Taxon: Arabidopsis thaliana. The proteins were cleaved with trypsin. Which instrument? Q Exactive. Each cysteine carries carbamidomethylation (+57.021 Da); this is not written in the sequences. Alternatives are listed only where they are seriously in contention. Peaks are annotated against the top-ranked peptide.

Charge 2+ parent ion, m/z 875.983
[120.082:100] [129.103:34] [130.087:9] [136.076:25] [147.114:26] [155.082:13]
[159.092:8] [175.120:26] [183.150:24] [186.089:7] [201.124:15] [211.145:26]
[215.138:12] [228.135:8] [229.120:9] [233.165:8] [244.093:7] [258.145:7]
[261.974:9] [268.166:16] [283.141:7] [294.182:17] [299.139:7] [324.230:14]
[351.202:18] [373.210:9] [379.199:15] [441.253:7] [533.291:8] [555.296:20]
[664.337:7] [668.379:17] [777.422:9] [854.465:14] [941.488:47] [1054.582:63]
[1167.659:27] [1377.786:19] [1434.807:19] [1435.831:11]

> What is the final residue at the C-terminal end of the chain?
That is lysine (K).

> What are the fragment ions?
120.082: F immonium, 129.103: y1-H2O+, 130.087: y1-NH3+, 147.114: y1+, 155.082: internal GP, 159.092: W immonium, 183.150: internal PL-CO, 186.089: internal QG, 201.124: internal IS, 211.145: internal PL, 228.135: internal IN, 268.166: internal GPL, 283.141: internal QGP, 294.182: y2+, 299.139: b3-H2O+, 324.230: internal PLI, 441.253: y3+, 555.296: y4+, 668.379: y5+, 854.465: y6+, 941.488: y7+, 1054.582: y8+, 1167.659: y9+, 1377.786: y11+, 1434.807: y12+

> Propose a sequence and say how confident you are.
TSQGPLIISWINFFK
Assignment confidence: 99%

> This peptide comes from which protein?
non-specific serine/threonine protein kinase (AT9943_LOCUS5353, A0A7G2E5H7), residues 2043 to 2057; it is shared, with other genes numbering 2.

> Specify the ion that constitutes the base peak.
m/z 120.082, ion F immonium, the immonium ion of phenylalanine.